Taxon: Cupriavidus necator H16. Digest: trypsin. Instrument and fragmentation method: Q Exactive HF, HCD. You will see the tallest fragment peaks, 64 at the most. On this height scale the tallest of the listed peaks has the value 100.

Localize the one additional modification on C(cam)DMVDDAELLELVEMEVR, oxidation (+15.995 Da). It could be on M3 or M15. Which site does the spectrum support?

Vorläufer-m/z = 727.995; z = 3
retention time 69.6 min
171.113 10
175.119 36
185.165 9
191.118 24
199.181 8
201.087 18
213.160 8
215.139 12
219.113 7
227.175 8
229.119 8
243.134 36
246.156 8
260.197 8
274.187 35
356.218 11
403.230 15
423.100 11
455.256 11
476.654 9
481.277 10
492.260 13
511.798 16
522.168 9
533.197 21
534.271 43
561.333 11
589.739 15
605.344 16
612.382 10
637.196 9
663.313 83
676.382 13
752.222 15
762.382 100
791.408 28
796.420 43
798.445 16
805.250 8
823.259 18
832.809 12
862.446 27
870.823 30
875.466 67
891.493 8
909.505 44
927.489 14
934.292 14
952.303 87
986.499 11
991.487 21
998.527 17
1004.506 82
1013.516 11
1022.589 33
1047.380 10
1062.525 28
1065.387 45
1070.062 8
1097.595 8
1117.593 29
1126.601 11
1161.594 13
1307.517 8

Modification at M3 explains y5 at 663.313, y6 at 762.382 and b8 at 952.303; modification at M15 does not. The modification sits at M3, so the peptide is C(cam)DM(ox)VDDAELLELVEMEVR.

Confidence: 0.99
Marked peaks:
* 175.119 = y1
* 274.187 = y2
* 403.230 = y3
* 534.271 = y4
* 663.313 = y5
* 762.382 = y6
* 875.466 = y7
* 1004.506 = y8
* 1117.593 = y9
* 423.100 = b3
* 522.168 = b4
* 637.196 = b5
* 752.222 = b6
* 823.259 = b7
* 952.303 = b8
* 1065.387 = b9
* 1307.517 = b11
* 986.499 = y8-H2O
* 805.250 = b7-H2O
* 934.292 = b8-H2O
* 1047.380 = b9-H2O
* 185.165 = internal LV-CO
* 199.181 = internal LL-CO
* 201.087 = internal AE
* 213.160 = internal LV
* 215.139 = internal EL-CO
* 227.175 = internal LL
* 229.119 = internal VE
* 243.134 = internal EL
* 356.218 = internal ELL